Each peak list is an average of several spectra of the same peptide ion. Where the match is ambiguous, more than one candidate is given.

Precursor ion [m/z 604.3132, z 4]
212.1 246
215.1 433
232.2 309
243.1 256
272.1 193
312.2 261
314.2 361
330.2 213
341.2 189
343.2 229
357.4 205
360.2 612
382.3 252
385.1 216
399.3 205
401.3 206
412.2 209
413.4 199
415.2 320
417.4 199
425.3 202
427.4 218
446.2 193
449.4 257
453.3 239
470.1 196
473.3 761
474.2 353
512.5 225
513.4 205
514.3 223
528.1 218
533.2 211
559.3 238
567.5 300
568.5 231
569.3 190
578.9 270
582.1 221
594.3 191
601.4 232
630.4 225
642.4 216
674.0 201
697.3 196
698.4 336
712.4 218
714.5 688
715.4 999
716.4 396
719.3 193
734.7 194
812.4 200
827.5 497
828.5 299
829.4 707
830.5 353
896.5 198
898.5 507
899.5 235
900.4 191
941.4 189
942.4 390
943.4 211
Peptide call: EISLSEAPNFAEAIINNQIQGR [0.99]
Elemental formula: C104H168N30O36 | Taxon: Escherichia coli | Order not shown by the fragments: E1-I2, L4-P8, F10-I14, G21-R22
Peak identities:
- y6, 715.4
- y4, 473.3
- y7, 829.4
- y3, 360.2
- b17-H2O^2, 898.5
- b8, 827.5
- a2 or y2-NH3, 215.1
- y6+i, 716.4
- y8, 942.4
- y7+i, 830.5
- y6-NH3, 698.4
- y2, 232.2
- b8+i, 828.5
- b2, 243.1
- y5, 601.4
- y3-NH3, 343.2
- b7-H2O, 712.4
- b3, 330.2
- y8+i, 943.4
- b4-H2O, 425.3
- y7-NH3, 812.4
- y6-H2O, 697.3
- b9, 941.4

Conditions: This sample is of Escherichia coli origin. Fragmentation by HCD. Fragment masses are of low resolution, good to about 0.5 m/z.